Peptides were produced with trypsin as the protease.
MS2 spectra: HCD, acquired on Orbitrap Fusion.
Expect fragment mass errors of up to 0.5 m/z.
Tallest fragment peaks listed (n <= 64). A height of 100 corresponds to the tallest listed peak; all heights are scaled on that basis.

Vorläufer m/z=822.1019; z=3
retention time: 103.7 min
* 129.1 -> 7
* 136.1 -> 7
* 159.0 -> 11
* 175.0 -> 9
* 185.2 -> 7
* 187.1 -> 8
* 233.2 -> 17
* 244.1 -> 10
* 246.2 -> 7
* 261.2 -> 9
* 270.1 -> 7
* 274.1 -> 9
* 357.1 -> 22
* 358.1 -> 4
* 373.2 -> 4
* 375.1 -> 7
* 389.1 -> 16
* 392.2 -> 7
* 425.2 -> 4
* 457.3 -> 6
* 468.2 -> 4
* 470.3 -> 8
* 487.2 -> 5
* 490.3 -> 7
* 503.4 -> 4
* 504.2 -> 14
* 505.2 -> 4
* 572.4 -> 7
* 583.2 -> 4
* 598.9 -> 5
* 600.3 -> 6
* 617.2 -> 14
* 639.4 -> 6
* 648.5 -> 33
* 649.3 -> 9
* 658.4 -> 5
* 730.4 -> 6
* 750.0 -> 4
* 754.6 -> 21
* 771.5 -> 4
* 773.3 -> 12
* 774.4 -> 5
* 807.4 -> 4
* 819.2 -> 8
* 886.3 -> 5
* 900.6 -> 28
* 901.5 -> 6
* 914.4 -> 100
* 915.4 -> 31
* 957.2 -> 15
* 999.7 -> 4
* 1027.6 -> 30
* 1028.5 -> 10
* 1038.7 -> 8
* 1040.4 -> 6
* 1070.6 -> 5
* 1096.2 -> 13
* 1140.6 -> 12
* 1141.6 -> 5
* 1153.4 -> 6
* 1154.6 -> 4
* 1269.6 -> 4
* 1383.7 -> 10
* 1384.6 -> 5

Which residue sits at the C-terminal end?
Arginine (R)

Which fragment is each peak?
immonium Y 136.1, immonium W 159.0, y1 175.0, b2 274.1, b3 389.1, y11-H2O++ 639.4, y11++ 648.5, y5 658.4, y13++ 754.6, y6 773.3, y6 iso1 774.4, y7 886.3, y15++ 900.6, y16++ 957.2, y8 999.7, y17++ 1038.7, y9 1070.6, y18++ 1096.2

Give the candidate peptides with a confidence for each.
SWDYLYEPDPKALLDTLLRR (99%)